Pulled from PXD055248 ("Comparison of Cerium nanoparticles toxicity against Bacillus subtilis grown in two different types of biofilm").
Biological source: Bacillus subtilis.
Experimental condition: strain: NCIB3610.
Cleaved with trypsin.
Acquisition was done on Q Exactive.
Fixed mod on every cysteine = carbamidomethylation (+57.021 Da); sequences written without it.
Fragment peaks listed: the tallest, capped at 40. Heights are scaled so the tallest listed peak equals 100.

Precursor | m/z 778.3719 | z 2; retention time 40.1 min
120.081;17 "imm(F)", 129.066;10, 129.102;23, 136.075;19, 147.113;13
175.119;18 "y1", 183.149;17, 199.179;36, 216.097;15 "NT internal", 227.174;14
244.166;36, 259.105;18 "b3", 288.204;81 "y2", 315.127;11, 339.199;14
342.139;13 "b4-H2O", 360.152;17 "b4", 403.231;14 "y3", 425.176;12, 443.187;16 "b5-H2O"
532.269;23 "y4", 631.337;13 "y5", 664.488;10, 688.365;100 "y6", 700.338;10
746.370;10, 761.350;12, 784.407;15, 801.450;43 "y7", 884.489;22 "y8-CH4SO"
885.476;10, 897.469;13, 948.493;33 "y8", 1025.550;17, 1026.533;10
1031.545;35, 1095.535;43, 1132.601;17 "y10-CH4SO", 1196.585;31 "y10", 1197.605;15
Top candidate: SGNTTFM(+15.99)IGVEDIR
Confidence: very high
Lower-ranked matches: -
Chemical formula: C65H106N18O24S
Calculated mass: 1554.7348 Da
Error: -3.6 ppm
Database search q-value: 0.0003
Species: Bacillus subtilis
Neutral mass: 1554.729 Da
Residues whose order the peaks leave open: S1-N3, T5-F6